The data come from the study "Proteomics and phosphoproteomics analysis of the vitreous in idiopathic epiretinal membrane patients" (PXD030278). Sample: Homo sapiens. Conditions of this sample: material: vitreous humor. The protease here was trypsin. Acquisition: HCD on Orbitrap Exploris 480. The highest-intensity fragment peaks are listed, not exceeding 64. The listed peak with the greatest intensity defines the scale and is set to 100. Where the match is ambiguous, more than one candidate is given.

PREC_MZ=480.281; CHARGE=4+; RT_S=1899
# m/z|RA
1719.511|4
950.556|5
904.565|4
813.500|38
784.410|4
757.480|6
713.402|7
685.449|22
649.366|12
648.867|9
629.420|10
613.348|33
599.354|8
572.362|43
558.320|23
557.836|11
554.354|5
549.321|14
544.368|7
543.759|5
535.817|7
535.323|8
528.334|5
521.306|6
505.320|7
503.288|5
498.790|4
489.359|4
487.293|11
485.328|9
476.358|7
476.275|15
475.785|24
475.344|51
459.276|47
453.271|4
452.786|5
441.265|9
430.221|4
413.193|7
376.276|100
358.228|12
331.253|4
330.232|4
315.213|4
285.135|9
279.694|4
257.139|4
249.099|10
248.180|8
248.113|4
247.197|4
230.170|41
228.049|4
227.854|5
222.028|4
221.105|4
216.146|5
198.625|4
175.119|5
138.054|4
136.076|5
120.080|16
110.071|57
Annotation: 376.276 y1; 475.344 y2; 358.228 b1; 459.276 b2; 572.362 b3; 685.449 b4; 813.500 b5; 950.556 b6; 475.785 b6²⁺; 549.321 b7²⁺; 613.348 b8²⁺; 648.867 b9²⁺; 629.420 y4-CH4SO; 757.480 y5-CH4SO; 441.265 b2-H2O; 554.354 b3-H2O; 330.232 a1; 544.368 a3; 257.139 HF-CO internal; 285.135 HF internal; 413.193 QHF internal; 110.071 immonium H; 120.080 immonium F; 230.170 intact tag; 649.366 b9²⁺ 13C
Sequence: [TMT6plex]-QTLIQHFQAM[Oxidation]VK[TMT6plex] (confidence 99%)
PTMs: a TMT 6/10/11-plex tag on the N-terminus, oxidation on M10 and a TMT 6/10/11-plex tag on K12
Elemental formula: C81[13C]8H146N20[15N]2O22S
Calculated monoisotopic mass: 1917.0912 Da
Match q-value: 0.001
Source protein: Amyloid beta precursor like protein 2 (APLP2, Q06481)
Position in protein: 428-439
Observed mass: 1917.095 Da
Residues the ladder does not order: none